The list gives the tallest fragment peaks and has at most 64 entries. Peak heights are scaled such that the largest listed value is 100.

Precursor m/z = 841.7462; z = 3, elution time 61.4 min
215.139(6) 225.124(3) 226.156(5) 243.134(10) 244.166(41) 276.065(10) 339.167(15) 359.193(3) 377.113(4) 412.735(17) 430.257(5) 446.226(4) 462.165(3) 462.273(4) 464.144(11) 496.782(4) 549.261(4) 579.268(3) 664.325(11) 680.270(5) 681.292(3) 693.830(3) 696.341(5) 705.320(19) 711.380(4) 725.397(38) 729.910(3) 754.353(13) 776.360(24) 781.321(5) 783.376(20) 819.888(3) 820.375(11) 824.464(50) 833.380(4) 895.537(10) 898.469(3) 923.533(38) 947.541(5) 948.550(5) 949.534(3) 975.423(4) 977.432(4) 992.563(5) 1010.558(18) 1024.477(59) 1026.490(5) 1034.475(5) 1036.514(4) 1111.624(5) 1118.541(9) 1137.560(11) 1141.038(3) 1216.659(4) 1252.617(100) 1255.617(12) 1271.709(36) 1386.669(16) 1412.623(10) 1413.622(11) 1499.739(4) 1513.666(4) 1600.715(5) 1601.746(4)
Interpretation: LGRTPAEVVSTC[Carbamidomethyl]DITFAC[Carbamidomethyl]VSDPK (confidence 0.99)
Modified residues: carbamidomethylation on C12 and carbamidomethylation on C18 | Formula: C107H175N29O37S2 | Bond coverage: 12 of 22 | Protein: Cytokine-like nuclear factor N-PAC (GLYR1, Q49A26) | Organism: Homo sapiens
Ion assignments: [(215.139, "internal IT"), (226.156, "y2-18"), (244.166, "y2"), (276.065, "internal C[Carbamidomethyl]D"), (359.193, "y3"), (377.113, "internal TC[Carbamidomethyl]D"), (412.735, "b8^2"), (446.226, "y4"), (462.165, "internal C[Carbamidomethyl]VSD"), (462.273, "b9^2"), (464.144, "internal STC[Carbamidomethyl]D"), (496.782, "b10-18^2"), (693.830, "b13^2"), (705.320, "y6"), (725.397, "b7"), (776.360, "y7"), (824.464, "b8"), (895.537, "a9"), (923.533, "b9"), (992.563, "b10-18"), (1010.558, "b10"), (1024.477, "y9"), (1111.624, "b11"), (1137.560, "y10"), (1386.669, "b13"), (1412.623, "y12"), (1413.622, "y12 13C"), (1499.739, "b14"), (1513.666, "y13"), (1600.715, "y14")]

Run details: The material is from Homo sapiens. Experimental condition: strain: U2OS; treatment: hydroxyurea; time: 2 h; extract: His10-SUMO-2 conjugate purification (denaturing). Protein digestion was performed with trypsin. The method of fragmentation was HCD.